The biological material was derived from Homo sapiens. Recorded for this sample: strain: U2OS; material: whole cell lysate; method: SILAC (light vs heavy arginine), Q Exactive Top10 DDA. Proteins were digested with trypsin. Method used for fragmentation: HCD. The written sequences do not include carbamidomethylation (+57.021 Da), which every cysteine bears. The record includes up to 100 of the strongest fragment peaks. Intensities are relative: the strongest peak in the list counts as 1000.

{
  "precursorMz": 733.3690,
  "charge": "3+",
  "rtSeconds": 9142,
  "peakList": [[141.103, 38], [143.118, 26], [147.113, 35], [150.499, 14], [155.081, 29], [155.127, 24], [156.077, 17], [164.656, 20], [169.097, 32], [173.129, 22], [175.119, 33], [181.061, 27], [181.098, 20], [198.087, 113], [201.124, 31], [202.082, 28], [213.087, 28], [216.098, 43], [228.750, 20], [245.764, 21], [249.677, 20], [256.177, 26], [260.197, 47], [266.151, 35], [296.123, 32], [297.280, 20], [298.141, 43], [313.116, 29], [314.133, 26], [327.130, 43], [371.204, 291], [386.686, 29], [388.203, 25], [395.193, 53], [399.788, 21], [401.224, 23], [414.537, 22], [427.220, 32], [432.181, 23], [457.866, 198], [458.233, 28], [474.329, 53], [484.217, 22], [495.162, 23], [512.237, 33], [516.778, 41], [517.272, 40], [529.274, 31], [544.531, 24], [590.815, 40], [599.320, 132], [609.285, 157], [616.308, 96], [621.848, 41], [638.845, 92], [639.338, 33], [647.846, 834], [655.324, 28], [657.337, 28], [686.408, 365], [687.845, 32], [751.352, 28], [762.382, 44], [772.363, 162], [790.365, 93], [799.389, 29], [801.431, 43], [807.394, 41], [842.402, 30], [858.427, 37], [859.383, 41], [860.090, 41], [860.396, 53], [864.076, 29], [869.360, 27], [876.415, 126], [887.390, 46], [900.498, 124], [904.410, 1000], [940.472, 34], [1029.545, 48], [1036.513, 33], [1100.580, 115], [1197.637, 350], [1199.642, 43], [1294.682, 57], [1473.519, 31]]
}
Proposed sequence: RVN[Deamidated]SASSSNPPAEVDPDTILK
Probability correct: 0.99
Chemical formula: C92H152N26O36
Calculated monoisotopic mass: 2197.0863 Da
Share of listed intensity explained: 74%
Species: Homo sapiens
Measured neutral mass: 2197.085 Da
Order not fixed by the main ion series: R1-V2, P16-D17, T18-I19
Peaks accounted for:
- b9, 904.410
- y12^2, 647.846
- y6, 686.408
- y11, 1197.637
- b3, 371.204
- b8-18, 772.363
- PPAEVD internal, 609.285
- y11^2, 599.320
- a9, 876.415
- y8, 900.498
- y10, 1100.580
- b6, 616.308
- b8, 790.365
- y12-18^2, 638.845
- y12, 1294.682
- y4, 474.329
- PPAE internal, 395.193
- y9, 1029.545
- y2, 260.197
- b9-17, 887.390
- PAE internal, 298.141
- y7, 801.431
- y11-17^2, 590.815
- PA-28 internal, 141.103
- PPA internal, 266.151
- y1, 147.113
- b5-17, 512.237
- y12-17^2, 639.338
- PDT-18 internal, 296.123
- PDTI internal, 427.220
- PA internal, 169.097
- b5, 529.274
- b8-18^2, 386.686
- SN internal, 202.082
- DP internal, 213.087
- b4, 458.233
- PDT internal, 314.133
- b2, 256.177
- y7^2, 401.224